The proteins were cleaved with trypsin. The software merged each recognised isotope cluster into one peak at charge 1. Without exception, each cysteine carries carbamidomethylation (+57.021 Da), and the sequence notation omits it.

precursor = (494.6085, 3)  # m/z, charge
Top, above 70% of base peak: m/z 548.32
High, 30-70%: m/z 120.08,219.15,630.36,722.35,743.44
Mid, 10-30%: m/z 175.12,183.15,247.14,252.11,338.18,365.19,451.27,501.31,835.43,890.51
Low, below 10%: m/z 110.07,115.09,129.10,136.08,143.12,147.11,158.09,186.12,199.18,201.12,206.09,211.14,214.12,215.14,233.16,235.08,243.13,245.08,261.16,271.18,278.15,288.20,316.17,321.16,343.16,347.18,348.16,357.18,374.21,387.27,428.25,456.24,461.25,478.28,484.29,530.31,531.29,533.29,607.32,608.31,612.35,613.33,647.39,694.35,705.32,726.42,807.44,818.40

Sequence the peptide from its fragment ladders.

Taking the precursor at m/z 494.6085 with its charge of 3+, we get a neutral mass of 1480.804 Da.

The y series goes from the C-terminus, and its starting value is water plus a proton (19.018):
y1 175.12: +156.10 = R
y2 338.18: +163.06 = Y
y3 451.27: +113.09 = L/I
y4 548.32: +97.05 = P
y5 647.39: +99.07 = V
MH+ exceeds the last y ion by 834.42, corresponding to unidentified residues

The b series goes from the N-terminus, and its starting value is a proton (1.007):
b2 252.11: +251.10 = a mass that would fit H + N
b3 365.19: +113.08 = L/I
b4 478.28: +113.09 = L/I
b5 607.32: +129.04 = E
b6 722.35: +115.03 = D
b7 835.43: +113.08 = L/I

Reading, N- to C-terminus: <251.10>LLEDLVPLYR (unresolved stretches are given as masses). L stands for leucine or isoleucine, which have the same mass.

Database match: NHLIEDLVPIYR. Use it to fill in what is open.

251.10 Da is NH, whose residues add up to 251.102.
Its calculated mass is 1480.804 Da, and the precursor gives 1480.804.

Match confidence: firm, 99%
Explained peaks: immonium H 110.07; immonium Y 136.08; y1-NH3 158.09; y1 175.12; int(PI-CO) 183.15; int(PI) 211.14; int(IE-CO) 215.14; b2-NH3 235.08; int(IE) 243.13; int(ED) 245.08; b2 252.11; y2-NH3 321.16; y2 338.18; b3-H2O 347.18; b3-NH3 348.16; b3 365.19; int(PIY) 374.21; y3 451.27; b4-NH3 461.25; b4 478.28; y4-H2O 530.31; y4-NH3 531.29; y4 548.32; b5 607.32; y5-NH3 630.36; y5 647.39; a6 694.35; b6-NH3 705.32; b6 722.35; y6-NH3 743.44; a7 807.44; b7-NH3 818.40; b7 835.43